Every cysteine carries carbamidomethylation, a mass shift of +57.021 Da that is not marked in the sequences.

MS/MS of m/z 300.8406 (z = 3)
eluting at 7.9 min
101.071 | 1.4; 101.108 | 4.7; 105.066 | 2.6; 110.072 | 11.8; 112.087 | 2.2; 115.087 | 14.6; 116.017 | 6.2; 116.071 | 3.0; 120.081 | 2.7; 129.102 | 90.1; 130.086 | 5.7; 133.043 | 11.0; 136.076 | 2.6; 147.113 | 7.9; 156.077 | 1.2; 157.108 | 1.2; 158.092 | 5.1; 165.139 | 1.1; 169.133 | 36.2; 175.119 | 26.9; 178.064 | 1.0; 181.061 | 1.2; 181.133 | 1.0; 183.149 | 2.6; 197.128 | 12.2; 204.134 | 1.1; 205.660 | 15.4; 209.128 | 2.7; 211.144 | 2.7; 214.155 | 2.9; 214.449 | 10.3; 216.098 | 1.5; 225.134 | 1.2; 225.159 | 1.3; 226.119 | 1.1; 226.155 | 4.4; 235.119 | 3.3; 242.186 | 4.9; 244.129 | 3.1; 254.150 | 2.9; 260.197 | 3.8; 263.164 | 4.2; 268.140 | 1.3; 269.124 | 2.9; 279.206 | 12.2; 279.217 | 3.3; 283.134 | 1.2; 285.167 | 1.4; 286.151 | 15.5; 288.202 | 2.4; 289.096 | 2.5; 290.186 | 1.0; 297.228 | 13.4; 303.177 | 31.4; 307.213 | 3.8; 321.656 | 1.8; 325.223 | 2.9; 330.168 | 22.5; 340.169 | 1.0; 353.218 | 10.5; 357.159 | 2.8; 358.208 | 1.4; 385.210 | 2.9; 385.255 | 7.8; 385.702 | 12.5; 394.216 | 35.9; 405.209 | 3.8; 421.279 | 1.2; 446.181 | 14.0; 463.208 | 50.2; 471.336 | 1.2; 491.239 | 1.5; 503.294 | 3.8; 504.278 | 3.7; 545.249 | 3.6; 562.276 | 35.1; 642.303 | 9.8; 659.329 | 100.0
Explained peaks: y1 175.119 | y2 303.177 | y3 463.208 | y4 562.276 | y5 659.329 | y5^2 330.168 | y6^2 394.216 | b2 242.186 | y1-H2O 157.108 | y1-NH3 158.092 | y2-H2O 285.167 | y2-NH3 286.151 | y3-NH3 446.181 | y4-NH3 545.249 | y5-NH3 642.303 | y5-NH3^2 321.656 | y6-NH3^2 385.702 | b2-NH3 225.159 | b4-NH3 421.279 | b4-NH3^2 211.144 | internal PV-CO 169.133 | internal PV 197.128 | internal KP 226.155 | internal CQ 289.096 | internal KPV 325.223 | internal PVC 357.159 | imm(Q) 101.071 | imm(K) 101.108 | imm(R-NH3) 112.087 | imm(C(cam)) 133.043
Proposed peptides:
1. LKPVCQR (prob. 0.99)
Modifications: only the fixed ones; Elemental formula: C38H69N13O10S; Error: -1.3 ppm; Explained intensity: 61%; Bonds covered: 6 of 6; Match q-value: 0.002; Specificity: one end was not made by the enzyme; Residues the ladder does not order: none

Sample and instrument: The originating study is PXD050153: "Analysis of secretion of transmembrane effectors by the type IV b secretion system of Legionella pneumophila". In terms of species, the sample is from Legionella pneumophila. Cleaved with trypsin. Fragmentation was carried out by HCD, with Q Exactive as the instrument.